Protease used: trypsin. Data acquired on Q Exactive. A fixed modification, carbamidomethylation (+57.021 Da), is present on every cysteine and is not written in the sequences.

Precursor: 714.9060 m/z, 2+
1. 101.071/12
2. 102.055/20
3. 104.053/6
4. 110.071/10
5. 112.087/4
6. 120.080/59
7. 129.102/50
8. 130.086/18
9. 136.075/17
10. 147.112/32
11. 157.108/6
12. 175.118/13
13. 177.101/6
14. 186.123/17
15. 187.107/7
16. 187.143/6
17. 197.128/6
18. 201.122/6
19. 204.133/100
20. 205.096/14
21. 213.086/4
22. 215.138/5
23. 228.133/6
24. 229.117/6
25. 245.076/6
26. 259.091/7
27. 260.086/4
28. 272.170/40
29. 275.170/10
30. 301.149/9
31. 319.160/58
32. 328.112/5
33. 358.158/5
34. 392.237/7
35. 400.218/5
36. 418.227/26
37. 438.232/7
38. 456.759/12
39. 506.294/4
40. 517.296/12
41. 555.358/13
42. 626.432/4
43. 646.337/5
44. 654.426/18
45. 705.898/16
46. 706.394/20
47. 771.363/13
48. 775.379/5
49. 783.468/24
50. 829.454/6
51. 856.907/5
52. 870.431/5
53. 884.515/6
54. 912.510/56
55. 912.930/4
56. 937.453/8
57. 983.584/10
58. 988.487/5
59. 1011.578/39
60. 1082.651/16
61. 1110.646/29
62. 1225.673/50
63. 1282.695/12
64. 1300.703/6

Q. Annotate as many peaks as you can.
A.
147.11  y1 +K
204.13  y2 +G
319.16  y3 +D
418.23  y4 +V
517.30  y5 +V
646.34  y6 +E
775.38  y7 +E
555.36  b5
654.43  b6 +V
783.47  b7 +E
392.24  b7++
912.51  b8 +E
456.76  b8++
1011.58  b9 +V
506.29  b9++
1110.65  b10 +V
1225.67  b11 +D
1282.70  b12 +G
129.10  y1-H2O
130.09  y1-NH3
186.12  y2-H2O
187.11  y2-NH3
301.15  y3-H2O
400.22  y4-H2O
626.43  a6
884.52  a8
983.58  a9
1082.65  a10
705.90  prec-H2O++
706.39  prec-NH3++
201.12  internal-VT
229.12  internal-VE
259.09  internal-EE
358.16  internal-VEE
102.06  immonium E
112.09  immonium R-NH3

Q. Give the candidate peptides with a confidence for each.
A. RVVTVVEEVVDGK - 99%

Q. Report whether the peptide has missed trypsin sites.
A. Total missed: 1 (after R1).

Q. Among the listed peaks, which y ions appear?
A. y1, y2, y3, y4, y5, y6 and y7.

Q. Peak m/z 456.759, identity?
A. That peak, m/z 456.759, is b8++: the first 8 residues (RVVTVVEE), charge 2+.

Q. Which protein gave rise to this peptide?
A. Keratin, type I cytoskeletal 13-like (LOC115575999, A0A671WDD1), residues 426 to 438.